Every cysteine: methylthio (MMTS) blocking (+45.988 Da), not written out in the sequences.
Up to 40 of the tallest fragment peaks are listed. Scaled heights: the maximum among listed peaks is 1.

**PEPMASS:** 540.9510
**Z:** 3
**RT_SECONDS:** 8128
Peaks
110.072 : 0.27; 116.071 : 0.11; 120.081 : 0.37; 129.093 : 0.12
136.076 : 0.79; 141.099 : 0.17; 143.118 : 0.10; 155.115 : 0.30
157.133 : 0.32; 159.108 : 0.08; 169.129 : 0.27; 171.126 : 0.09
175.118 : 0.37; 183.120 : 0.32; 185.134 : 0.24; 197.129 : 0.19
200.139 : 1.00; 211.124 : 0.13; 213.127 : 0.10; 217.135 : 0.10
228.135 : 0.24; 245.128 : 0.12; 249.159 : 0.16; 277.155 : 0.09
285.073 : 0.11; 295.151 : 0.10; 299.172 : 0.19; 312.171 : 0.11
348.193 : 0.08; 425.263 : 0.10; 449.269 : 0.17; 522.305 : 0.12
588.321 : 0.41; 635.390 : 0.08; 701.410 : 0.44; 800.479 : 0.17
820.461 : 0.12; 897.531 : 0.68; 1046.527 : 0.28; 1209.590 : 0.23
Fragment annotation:
ion	m/z
y1 +R	175.118
y3 +IH	425.263
y4 +Y	588.321
y5 +I	701.410
y6 +V	800.479
y7 +P	897.531
y7^2	449.269
y8 +C	1046.527
y9 +Y	1209.590
b2 +NI	228.135
b3 +A	299.172
y2-NH3	295.151
a2	200.139
PV internal	197.129
IY-CO internal	249.159
IY internal	277.155
AIY internal	348.193
immonium H	110.072
immonium Y	136.076
Candidates, best first:
1. NIAIYCPVIYIHR (confidence 0.99)
Chemical formula: C75H117N19O17S2
Calculated monoisotopic mass: 1619.8316 Da
Precursor mass error: -0.3 ppm
Intensity explained: 63%
Backbone bonds with an ion: 10 of 12
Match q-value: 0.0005
Neutral mass: 1619.831 Da

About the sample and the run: Species of origin: Campylobacter jejuni subsp. jejuni 81116. Experimental condition: strain: 81116; genome: CP000814; material: cells; extract: periplasmic proteins (osmotic shock, TCA precipitation); medium: BHI with 5% fetal bovine serum; time: 16-18 h; setting: microaerobic, 37 °C. Digestion enzyme: trypsin. Spectra were acquired on Q Exactive.